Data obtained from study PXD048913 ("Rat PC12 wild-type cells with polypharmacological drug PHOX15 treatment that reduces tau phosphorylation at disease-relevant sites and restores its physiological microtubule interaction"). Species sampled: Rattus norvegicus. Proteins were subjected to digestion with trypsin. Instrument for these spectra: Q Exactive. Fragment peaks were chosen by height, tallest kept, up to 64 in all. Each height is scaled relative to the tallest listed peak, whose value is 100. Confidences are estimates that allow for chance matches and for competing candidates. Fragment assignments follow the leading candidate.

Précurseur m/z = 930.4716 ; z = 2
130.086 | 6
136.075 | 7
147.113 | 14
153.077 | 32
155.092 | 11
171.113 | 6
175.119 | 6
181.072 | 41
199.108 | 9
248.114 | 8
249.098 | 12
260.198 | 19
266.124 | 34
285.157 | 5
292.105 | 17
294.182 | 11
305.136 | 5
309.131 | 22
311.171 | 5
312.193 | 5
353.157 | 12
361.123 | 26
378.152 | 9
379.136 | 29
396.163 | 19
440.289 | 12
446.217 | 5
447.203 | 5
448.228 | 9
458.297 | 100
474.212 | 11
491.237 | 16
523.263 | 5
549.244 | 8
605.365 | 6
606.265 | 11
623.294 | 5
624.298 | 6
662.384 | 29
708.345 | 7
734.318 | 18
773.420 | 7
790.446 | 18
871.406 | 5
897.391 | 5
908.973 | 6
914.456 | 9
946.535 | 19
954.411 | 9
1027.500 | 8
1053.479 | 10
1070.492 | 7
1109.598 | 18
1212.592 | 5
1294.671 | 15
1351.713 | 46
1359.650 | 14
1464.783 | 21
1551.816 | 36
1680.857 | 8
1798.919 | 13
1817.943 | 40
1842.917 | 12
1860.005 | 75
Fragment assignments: y1 +K (147.11), y2 +I (260.20), y4 +PT (458.30), y5 +F (605.37), y6 +G (662.38), y7 +Q (790.45), y9 +GV (946.54), y10 +Y (1109.60), y12 +GQ (1294.67), y14 +LG (1464.78), y15 +S (1551.82), b1 +[Carbamyl]-H (181.07), b2 +Q (309.13), b3 +S (396.16), b6 +LGG (623.29), b10 (1070.49), y1-NH3 (130.09), y4-H2O (440.29), y7-NH3 (773.42), b2-NH3 (292.11), b3-H2O (378.15), b3-NH3 (379.14), b4-H2O (491.24), b5-NH3 (549.24), b6-NH3 (606.27), b7-NH3 (734.32), b8-NH3 (897.39), b9-NH3 (954.41), b10-NH3 (1053.48), a1 (153.08), internal-LG (171.11), internal-PT (199.11), internal-GVQ (285.16), internal-PTI-H2O (294.18), internal-PTI (312.19), imm Y (136.08)
Proposed sequence: [Carbamyl]-HQSLGGQYGVQGFPTIK, probability 0.90
Molecular formula: C83H126N24O25
Error: -2.1 ppm
Bonds covered: 13 of 16
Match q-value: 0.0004
Species: Rattus norvegicus
Measured neutral mass: 1858.929 Da
Order not shown by the fragments: L4-G5, G9-V10, P14-T15